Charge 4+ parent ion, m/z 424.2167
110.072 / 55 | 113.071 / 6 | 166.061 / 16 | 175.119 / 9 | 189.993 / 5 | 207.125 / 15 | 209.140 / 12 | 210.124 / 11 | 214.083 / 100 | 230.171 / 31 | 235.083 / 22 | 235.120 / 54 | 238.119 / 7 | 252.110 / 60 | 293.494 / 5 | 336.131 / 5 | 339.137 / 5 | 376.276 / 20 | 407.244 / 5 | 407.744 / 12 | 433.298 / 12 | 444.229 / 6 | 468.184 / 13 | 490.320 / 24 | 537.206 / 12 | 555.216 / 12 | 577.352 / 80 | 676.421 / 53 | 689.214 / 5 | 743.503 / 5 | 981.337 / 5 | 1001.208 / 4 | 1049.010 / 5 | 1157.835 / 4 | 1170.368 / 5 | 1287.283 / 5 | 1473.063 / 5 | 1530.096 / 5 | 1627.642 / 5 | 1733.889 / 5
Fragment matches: 376.276 y1 | 433.298 y2 | 490.320 y3 | 577.352 y4 | 676.421 y5 | 407.244 y6++ | 252.110 b2 | 468.184 b4 | 555.216 b5 | 235.083 b2-NH3 | 336.131 b3-NH3 | 537.206 b5-H2O | 207.125 int PH-CO | 235.120 int PH | 110.072 Imm-H | 230.171 cleaved tag
First choice: NHTDSAGTPHVSGGK[TMT6plex] (99%)
PTMs: a TMT 6/10/11-plex tag on K15; Elemental formula: C67[13C]4H113N22[15N]O25; Theoretical neutral mass: 1692.8383 Da; Share of listed intensity explained: 65%; Backbone bonds with an ion: 9 of 14; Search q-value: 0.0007; Protein: Sickle tail protein homolog (KIAA1217, Q5T5P2); Species: Homo sapiens; Measured neutral mass: 1692.838 Da; Stretches of unproven order: N1-H2, T3-D4, A6-P9

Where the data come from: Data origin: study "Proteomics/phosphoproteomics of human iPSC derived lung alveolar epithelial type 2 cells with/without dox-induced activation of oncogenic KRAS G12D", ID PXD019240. The sample is from Homo sapiens. Digested with trypsin. The spectra were recorded on Q Exactive HF-X. The software merged each recognised isotope cluster into one peak at charge 1.